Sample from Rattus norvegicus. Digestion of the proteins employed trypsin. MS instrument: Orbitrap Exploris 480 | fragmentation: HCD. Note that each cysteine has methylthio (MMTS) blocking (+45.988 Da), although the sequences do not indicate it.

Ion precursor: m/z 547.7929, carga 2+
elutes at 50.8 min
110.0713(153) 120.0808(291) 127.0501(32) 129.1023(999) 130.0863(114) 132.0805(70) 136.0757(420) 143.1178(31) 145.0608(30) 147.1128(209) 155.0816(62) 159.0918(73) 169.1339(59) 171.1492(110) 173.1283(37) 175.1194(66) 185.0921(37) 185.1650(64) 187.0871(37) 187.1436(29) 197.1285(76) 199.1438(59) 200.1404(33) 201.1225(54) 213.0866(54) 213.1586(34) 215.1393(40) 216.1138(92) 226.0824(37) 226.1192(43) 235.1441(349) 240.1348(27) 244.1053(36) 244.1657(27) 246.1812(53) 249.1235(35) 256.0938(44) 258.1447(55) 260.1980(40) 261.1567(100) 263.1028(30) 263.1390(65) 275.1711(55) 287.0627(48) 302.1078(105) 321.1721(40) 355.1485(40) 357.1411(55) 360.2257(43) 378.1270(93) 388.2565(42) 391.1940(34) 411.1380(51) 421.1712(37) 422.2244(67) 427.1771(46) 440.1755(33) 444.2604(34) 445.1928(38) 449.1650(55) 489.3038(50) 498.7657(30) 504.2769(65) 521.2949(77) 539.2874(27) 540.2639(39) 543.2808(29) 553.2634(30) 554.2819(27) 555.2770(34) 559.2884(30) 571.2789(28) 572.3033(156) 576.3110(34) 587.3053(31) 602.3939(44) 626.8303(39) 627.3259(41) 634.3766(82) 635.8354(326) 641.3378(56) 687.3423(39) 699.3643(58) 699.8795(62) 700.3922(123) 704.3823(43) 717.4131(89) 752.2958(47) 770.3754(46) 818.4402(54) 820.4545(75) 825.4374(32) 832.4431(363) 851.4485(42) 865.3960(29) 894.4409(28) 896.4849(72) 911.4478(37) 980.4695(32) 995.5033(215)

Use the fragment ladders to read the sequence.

A precursor at m/z 547.7929 with charge 2+ means a neutral mass of 1093.571 Da.

Take water plus a proton (19.018) as the start and read the y series from the C-terminus:
y1 147.1128: +128.0950 = K
y2 275.1711: +128.0583 = Q
y3 388.2565: +113.0854 = L/I
y4 489.3038: +101.0473 = T
y6 717.4131: +228.1093 = possibly D + L/I, or E + V, or M + P
y7 832.4431: +115.0300 = D
y8 995.5033: +163.0602 = Y
Step from the last y ion to MH+: 99.08 = V

Combined: VYD[228.1093 Da]TLQK. These steps give only the mass of each gap. I and L are not distinguished.

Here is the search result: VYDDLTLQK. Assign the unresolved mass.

- DL: calculated 228.111, observed 228.1093
The whole peptide comes to 1093.566 Da, against 1093.571 measured.

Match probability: 0.99
Matched peaks:
129.1023: y1-H2O+
130.0863: y1-NH3+
136.0757: Y immonium
147.1128: y1+
235.1441: a2+
258.1447: y2-NH3+
263.1390: b2+
275.1711: y2+
388.2565: y3+
445.1928: DDLT internal
489.3038: y4+
700.3922: y6-NH3+
717.4131: y6+
832.4431: y7+
995.5033: y8+